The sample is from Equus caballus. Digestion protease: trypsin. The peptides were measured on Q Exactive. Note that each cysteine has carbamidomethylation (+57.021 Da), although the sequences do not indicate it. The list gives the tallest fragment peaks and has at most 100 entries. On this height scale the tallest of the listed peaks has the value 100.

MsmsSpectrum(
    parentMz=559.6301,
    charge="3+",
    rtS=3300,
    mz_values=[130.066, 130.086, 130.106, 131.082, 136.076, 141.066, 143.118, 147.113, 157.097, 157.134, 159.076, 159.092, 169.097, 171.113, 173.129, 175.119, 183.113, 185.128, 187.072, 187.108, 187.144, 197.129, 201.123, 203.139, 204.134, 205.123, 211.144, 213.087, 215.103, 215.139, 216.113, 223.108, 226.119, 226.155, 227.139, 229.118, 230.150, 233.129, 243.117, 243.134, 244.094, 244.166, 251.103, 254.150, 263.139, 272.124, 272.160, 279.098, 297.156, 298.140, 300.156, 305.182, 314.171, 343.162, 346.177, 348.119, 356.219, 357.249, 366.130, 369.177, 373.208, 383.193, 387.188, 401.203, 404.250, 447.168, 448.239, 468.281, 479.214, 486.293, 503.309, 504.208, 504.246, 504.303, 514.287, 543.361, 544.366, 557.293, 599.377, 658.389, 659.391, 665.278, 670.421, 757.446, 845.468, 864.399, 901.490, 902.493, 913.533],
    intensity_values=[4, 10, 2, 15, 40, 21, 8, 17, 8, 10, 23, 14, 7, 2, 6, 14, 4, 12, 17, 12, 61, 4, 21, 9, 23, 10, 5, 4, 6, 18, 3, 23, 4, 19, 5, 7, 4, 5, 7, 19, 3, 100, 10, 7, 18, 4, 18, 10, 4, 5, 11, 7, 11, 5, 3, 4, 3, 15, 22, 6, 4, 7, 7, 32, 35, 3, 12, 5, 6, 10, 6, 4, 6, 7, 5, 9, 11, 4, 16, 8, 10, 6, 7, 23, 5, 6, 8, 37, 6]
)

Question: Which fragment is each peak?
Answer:
y1-NH3: 130.086
Y immonium: 136.076
y1: 147.113
a2: 159.076
b2: 187.072
y2-H2O: 226.155
y2-NH3: 227.139
y2: 244.166
internal-DVG: 272.124
a3: 272.160
b3: 300.156
internal-ALE: 314.171
internal-SYD-H2O: 348.119
internal-LEI: 356.219
y3: 357.249
internal-SYD: 366.130
b4-H2O: 369.177
b4: 387.188
internal-SALE: 401.203
y4-H2O: 468.281
internal-DLSY: 479.214
y4: 486.293
y5: 599.377
b6: 665.278
y7: 757.446
y9: 913.533

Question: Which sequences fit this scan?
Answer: ADLSYDVGVSALEIPK
Match probability: 0.99

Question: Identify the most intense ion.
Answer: m/z 244.166 is assigned as y2, that is, the last 2 residues (PK), charge 1+.

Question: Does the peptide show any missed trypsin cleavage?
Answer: No missed sites.